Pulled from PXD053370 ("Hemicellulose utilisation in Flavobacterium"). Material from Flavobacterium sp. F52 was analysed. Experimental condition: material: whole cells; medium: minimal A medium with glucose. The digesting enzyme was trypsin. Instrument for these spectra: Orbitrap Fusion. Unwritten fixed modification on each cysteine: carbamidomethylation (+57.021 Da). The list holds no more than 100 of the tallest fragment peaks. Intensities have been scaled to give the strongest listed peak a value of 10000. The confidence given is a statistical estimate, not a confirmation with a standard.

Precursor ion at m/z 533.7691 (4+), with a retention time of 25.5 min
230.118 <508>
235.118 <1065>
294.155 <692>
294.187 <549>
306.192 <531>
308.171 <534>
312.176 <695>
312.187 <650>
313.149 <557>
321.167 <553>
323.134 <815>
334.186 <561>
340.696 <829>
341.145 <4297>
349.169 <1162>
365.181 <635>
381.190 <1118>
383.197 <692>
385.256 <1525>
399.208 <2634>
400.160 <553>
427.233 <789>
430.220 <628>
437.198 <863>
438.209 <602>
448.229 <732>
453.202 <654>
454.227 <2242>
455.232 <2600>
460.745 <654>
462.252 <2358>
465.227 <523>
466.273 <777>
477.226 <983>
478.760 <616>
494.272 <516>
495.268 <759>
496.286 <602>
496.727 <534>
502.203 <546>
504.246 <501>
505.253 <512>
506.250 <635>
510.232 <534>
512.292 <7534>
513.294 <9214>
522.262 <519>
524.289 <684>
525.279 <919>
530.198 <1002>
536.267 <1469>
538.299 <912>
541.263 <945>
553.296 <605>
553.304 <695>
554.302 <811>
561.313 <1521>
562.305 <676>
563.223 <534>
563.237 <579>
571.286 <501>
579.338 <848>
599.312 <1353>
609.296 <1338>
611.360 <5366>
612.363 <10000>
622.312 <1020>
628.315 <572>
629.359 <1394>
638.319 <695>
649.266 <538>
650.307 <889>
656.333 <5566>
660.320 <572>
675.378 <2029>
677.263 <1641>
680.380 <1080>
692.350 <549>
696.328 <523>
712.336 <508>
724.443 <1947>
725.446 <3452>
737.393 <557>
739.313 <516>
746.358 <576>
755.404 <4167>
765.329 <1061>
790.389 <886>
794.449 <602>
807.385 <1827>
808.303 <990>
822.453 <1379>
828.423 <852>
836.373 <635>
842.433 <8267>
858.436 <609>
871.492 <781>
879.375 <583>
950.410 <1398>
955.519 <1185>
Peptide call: INPHVMAGGN[Deamidated]ANISVGHIDSK
Certainty: tentative
Alternative assignments: INPHVMAGGNAN[Deamidated]ISVGHIDSK, tentative
From protein: Diaminopimelate decarboxylase (lysA, A0ABY0LP54); Location: 157-177; Neutral mass: 2131.047 Da
Fragment matches, taking the likeliest candidate: int(VGH) = 294.155; int(GHI) = 308.171; int(PHV) = 334.186; y3 = 349.169; int(SVGH) = 381.190; b9-H2O++ = 430.220; int(NPHV) = 448.229; b4 = 462.252; int(PHVM) = 465.227; b10++ = 496.727; b5 = 561.313; y5 = 599.312; y12++ = 628.315; y6-H2O = 638.319; y6 = 656.333; b6 = 692.350; y15-NH3++ = 712.336; y7-H2O = 737.393; b7-NH3 = 746.358; y7 = 755.404; y8 = 842.433; y9 = 955.519